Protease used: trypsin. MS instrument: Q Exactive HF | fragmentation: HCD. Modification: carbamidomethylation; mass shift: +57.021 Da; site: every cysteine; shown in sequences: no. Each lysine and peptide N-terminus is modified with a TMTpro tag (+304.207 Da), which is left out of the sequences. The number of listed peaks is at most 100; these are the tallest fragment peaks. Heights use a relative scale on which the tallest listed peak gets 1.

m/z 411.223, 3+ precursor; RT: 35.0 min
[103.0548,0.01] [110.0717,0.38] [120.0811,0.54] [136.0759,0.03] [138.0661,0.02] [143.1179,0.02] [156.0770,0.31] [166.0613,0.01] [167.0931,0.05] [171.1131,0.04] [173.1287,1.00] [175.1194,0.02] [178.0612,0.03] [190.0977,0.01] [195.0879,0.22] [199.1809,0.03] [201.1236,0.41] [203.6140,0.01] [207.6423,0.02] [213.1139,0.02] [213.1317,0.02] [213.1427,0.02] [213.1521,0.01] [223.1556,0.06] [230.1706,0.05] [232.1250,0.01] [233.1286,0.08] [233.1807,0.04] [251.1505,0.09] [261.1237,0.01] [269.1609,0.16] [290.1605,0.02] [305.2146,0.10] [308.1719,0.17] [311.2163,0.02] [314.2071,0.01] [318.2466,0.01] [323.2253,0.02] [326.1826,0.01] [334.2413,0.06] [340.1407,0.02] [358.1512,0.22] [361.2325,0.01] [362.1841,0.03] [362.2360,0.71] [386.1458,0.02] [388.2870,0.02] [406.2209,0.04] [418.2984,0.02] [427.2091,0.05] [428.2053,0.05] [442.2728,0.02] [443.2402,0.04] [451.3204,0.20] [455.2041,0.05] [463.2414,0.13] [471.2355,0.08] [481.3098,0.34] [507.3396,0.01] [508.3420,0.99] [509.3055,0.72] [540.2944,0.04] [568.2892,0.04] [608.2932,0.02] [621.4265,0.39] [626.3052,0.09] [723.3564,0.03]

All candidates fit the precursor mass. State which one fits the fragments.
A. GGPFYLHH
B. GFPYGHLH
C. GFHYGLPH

Answer: B
Matches among the b and y ions: 4 for A, 11 for B and 5 for C.

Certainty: 99%
Assigned peaks: b2 (509.3055), b1 (362.2360), Imm-F (120.0811), Imm-H (110.0717), a2 (481.3098), y1 (156.0770), int(YGH) (358.1512), int(GH) (195.0879), int(GHL) (308.1719), y2 (269.1609), y4 (463.2414), tag ion (305.2146), y2-H2O (251.1505), y5 (626.3052), int(PY-CO) (233.1286), int(YGHL) (471.2355), a1 (334.2413), int(PYGH) (455.2041), int(GH-CO) (167.0931), y3 (406.2209), int(PYGHL) (568.2892), y6^2 (362.1841), y6 (723.3564), Imm-Y (136.0759), y1-H2O (138.0661), y3^2 (203.6140), y4^2 (232.1250), int(PY) (261.1237)